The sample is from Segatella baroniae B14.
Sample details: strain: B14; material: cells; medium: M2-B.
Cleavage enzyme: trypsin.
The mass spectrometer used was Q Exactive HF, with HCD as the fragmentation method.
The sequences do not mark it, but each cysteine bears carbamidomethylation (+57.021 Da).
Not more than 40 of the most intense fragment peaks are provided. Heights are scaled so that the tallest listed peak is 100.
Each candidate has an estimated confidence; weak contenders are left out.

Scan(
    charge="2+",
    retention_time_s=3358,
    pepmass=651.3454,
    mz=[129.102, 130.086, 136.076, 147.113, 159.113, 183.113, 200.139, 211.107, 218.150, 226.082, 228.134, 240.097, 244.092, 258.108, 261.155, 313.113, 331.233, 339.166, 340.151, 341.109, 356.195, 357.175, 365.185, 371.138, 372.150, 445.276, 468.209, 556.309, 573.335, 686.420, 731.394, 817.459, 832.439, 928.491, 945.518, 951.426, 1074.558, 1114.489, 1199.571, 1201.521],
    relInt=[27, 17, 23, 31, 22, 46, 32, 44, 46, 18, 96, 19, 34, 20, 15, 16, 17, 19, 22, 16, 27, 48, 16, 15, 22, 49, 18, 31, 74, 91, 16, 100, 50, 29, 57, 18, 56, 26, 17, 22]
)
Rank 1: LNEQMIQNIAK
Confidence: 99%
Runners-up: none in contention
Modifications: none | Elemental formula: C55H96N16O18S | Calculated monoisotopic mass: 1300.6809 Da | Taxon: Segatella baroniae | Observed mass: 1300.676 Da | Residues whose order the peaks leave open: L1-N2
Matched peaks:
mz,ion
129.102,y1-H2O
130.086,y1-NH3
147.113,y1
200.139,a2
211.107,b2-NH3
218.150,y2
226.082,internal NE-H2O
228.134,b2
240.097,internal EQ-H2O
244.092,internal NE
258.108,internal EQ
331.233,y3
339.166,b3-H2O
340.151,b3-NH3
356.195,internal IQN
357.175,b3
372.150,internal NEQ
445.276,y4
468.209,b4-NH3
556.309,y5-NH3
573.335,y5
686.420,y6
817.459,y7
928.491,y8-NH3
945.518,y8
1074.558,y9